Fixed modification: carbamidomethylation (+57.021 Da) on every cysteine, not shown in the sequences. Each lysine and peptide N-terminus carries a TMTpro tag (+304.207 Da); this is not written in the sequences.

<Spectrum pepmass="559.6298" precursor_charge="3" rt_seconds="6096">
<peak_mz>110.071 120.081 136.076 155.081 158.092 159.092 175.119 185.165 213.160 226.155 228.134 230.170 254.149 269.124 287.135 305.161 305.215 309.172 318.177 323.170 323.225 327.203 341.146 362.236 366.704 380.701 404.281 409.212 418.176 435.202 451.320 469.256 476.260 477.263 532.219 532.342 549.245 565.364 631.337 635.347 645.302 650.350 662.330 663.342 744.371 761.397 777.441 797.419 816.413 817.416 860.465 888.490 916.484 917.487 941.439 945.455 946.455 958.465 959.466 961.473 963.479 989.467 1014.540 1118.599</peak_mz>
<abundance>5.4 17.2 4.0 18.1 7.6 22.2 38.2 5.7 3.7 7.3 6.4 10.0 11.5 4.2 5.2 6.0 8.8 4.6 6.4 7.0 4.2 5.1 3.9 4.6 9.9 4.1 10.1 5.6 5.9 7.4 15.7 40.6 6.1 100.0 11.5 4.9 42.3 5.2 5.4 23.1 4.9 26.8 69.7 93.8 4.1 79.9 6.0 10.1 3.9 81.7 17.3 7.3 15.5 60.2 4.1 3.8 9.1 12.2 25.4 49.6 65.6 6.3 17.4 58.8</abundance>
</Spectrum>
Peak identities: 477.263 b2; 663.342 b3; 817.416 b5; 761.397 y6; 662.330 y5; 917.487 y8; 549.245 y4; 175.119 y1; 635.347 a3; 159.092 imm W; 155.081 internal-PG; 1014.540 y9; 860.465 y7; 916.484 b6; 532.219 y4-NH3; 254.149 internal-PGV; 305.215 tag ion; 158.092 y1-NH3; 435.202 y3; 888.490 a6; 228.134 internal-LN; 418.176 y3-NH3; 185.165 internal-VL-CO; 287.135 y2-NH3; 327.203 internal-VLN; 645.302 y5-NH3; 362.236 b1; 744.371 y6-NH3; 213.160 internal-VL
Match: GDWPGVVLNMER (high, 99%)
Mass error: -0.1 ppm
Bond coverage: 10 of 11
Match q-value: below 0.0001
Observed mass: 1675.868 Da
Residues whose order the peaks leave open: M10-E11

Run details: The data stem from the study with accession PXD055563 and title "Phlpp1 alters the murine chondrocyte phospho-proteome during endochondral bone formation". The sample originates from Mus musculus. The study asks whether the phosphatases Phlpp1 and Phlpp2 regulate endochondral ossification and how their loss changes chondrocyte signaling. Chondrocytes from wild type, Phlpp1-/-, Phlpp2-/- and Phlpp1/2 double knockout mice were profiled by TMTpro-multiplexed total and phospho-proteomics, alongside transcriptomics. Recorded for this sample: material: chondrocytes; extract: total protein (unenriched); fraction: 06. Protease used: trypsin. Run on Orbitrap Fusion Lumos.